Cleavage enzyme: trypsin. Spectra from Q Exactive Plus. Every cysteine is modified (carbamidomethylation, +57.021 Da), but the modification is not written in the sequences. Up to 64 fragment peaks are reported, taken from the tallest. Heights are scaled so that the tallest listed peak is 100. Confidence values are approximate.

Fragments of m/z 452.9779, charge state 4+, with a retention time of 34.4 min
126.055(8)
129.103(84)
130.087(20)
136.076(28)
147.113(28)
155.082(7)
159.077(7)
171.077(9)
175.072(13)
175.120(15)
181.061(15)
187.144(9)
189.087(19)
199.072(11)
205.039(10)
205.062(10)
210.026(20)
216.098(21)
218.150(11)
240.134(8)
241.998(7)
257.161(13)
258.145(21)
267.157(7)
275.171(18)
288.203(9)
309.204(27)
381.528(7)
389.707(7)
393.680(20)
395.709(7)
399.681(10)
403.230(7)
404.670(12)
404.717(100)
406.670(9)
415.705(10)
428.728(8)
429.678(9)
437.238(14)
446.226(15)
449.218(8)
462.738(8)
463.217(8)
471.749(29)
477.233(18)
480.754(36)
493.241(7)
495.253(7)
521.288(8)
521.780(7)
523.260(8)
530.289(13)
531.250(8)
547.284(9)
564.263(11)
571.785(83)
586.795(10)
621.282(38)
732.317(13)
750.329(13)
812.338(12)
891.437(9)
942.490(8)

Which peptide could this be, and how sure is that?
NKHHALTASVEGSSDQK 99%

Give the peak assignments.
129.103 y1-H2O+, 130.087 y1-NH3+, 147.113 y1+, 257.161 y2-H2O+, 258.145 y2-NH3+, 275.171 y2+, 428.728 b8-NH3++, 437.238 b8++, 471.749 b9-H2O++, 477.233 y4+, 480.754 b9++, 521.288 b10-H2O++, 521.780 b10-NH3++, 530.289 b10++, 564.263 y5+, 621.282 y6+, 732.317 y7-H2O+, 750.329 y7+, 942.490 b9-H2O+

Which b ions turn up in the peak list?
b8, b9 and b10.